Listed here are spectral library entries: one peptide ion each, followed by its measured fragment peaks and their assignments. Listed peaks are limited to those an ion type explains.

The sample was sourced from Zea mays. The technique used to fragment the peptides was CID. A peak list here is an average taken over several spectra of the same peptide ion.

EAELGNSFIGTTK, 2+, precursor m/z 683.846
215.137	100	int(EL-CO)
243.128	80	int(EL)
312.112	142	b3-H2O
330.122	183	b3
349.200	66	y3
406.222	231	y4
425.194	41	b4-H2O
482.218	67	b5-H2O
519.305	157	y5
574.791	40	y11-H2O++
583.794	53	y11++
596.263	48	b6-H2O
666.370	170	y6
675.330	65	parent-NH3++
701.289	38	b7
753.400	280	y7
850.415	39	y8-NH3
867.447	267	y8
906.458	56	y9-H2O
907.445	153	y9-NH3
924.463	999	y9
944.419	58	b9-NH3
1020.521	60	y10-NH3
1037.548	372	y10
1166.593	108	y11
Est. probability: 0.99

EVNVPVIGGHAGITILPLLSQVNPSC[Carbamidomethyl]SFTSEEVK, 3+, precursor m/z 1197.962
343.153	240	b3
375.215	251	y3
442.223	507	b4
504.258	190	y4
591.288	411	y5
635.779	148	y11++
638.377	214	int(PLLSQV)
692.334	352	y6
692.794	248	y12++
751.422	203	b7
785.942	544	b16++
839.399	159	y7
891.010	208	b18++
926.432	223	y8
947.550	468	b19++
948.049	611	b19++ M+1
991.066	236	b20++
1011.484	391	y18++
1046.091	218	b21-H2O++
1055.092	355	b21++
1055.593	542	b21++ M+1
1068.025	154	y19++
1068.521	238	y19++ M+1
1104.625	999	b22++
1161.647	677	b23++
1192.271	466	parent-NH3+++
1270.548	632	y11
1384.591	440	y12
Est. probability: 0.99